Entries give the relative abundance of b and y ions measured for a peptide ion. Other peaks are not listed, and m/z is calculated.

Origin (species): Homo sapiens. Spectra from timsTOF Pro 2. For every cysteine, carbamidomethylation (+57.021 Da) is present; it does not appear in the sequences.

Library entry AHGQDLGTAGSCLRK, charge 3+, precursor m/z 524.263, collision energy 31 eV
(266.1248 10.9) [b3]
(303.2139 31.7) [y2]
(360.6947 59.4) [y6^2]
(396.2133 99.0) [y7^2]
(416.2980 27.7) [y3]
(509.2103 42.6) [b5]
(531.7899 46.5) [y10^2]
(576.3286 68.3) [y4]
(622.2944 60.4) [b6]
(663.3607 100.0) [y5]
(679.3158 52.5) [b7]
(681.8433 40.6) [y13^2]
(720.3821 76.2) [y6]
(791.4193 49.5) [y7]
(892.4669 57.4) [y8]
(949.4884 22.8) [y9]
(1177.5994 9.9) [y11]

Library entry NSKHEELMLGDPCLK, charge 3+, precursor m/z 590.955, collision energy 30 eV
(260.1969 27.1) [y2]
(298.6430 20.2) [b5^2]
(330.1772 22.3) [b3]
(363.1643 37.2) [b6^2]
(419.7063 65.4) [b7^2]
(420.2275 5.9) [y3]
(467.2303 10.6) [y8^2]
(485.2266 17.6) [b8^2]
(517.2803 100.0) [y4]
(541.7686 22.3) [b9^2]
(596.2787 5.9) [b5]
(632.3073 19.2) [y5]
(689.3287 60.6) [y6]
(725.3213 34.0) [b6]
(802.4128 42.0) [y7]
(838.4053 12.2) [b7]
(933.4532 23.4) [y8]
(969.4459 26.1) [b8]
(1046.5374 27.7) [y9]

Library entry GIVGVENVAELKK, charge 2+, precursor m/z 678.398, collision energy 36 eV
(275.2078 7.9) [y2]
(327.2027 38.6) [b4]
(388.2918 38.6) [y3]
(426.2711 23.6) [b5]
(517.3344 67.9) [y4]
(555.3137 36.4) [b6]
(588.3715 100.0) [y5]
(687.4399 37.1) [y6]
(801.4828 27.1) [y7]
(839.4622 9.3) [b9]
(930.5255 39.3) [y8]
(968.5048 29.3) [b10]
(1029.5939 42.8) [y9]
(1086.6154 38.6) [y10]
(1185.6837 17.1) [y11]

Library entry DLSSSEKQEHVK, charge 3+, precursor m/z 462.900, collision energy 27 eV
(246.1812 10.0) [y2]
(383.2401 24.0) [y3]
(384.7218 61.0) [y6^2]
(449.2431 57.0) [y7^2]
(492.7591 25.0) [y8^2]
(512.2827 45.0) [y4]
(536.2751 40.0) [y9^2]
(579.7911 100.0) [y10^2]
(640.3413 40.0) [y5]
(768.4363 52.0) [y6]
(897.4789 38.0) [y7]
(984.5109 45.0) [y8]
(1141.5120 24.0) [b10]